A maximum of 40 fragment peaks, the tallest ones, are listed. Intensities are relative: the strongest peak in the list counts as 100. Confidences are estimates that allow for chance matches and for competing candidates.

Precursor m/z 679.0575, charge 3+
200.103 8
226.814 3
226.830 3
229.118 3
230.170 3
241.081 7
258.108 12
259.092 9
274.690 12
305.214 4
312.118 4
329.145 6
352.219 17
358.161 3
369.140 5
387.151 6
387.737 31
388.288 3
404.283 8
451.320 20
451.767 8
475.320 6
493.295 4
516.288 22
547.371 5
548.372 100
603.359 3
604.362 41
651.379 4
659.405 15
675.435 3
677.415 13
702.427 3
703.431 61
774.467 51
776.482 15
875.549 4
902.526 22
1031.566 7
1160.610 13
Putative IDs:
1) (+304.21)-VAEVAQEEVVEPK(+304.21) | 0.99
Modifications: a TMTpro tag on the N-terminus and a TMTpro tag on K13
Elemental formula: C78[13C]14H153N17[15N]4O29
Error: +0.6 ppm
Intensity explained: 80%
Neutral mass: 2034.151 Da
Residues the ladder does not order: none
Peak assignments:
451.32,y1
548.37,y2
274.69,y2^2+
677.42,y3
776.48,y4
875.55,y5
404.28,b1
475.32,b2
604.36,b3
703.43,b4
774.47,b5
902.53,b6
1031.57,b7
1160.61,b8
659.41,y3-H2O
675.44,a4
200.10,int(AQ)
229.12,int(EV)
241.08,int(EE-H2O)
258.11,int(QE)
259.09,int(EE)
329.15,int(AQE)
358.16,int(EEV)
369.14,int(QEE-H2O)
387.15,int(QEE)
305.21,tag ion

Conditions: Enzymatic digestion was performed using trypsin. Instrument used: Orbitrap Fusion Lumos.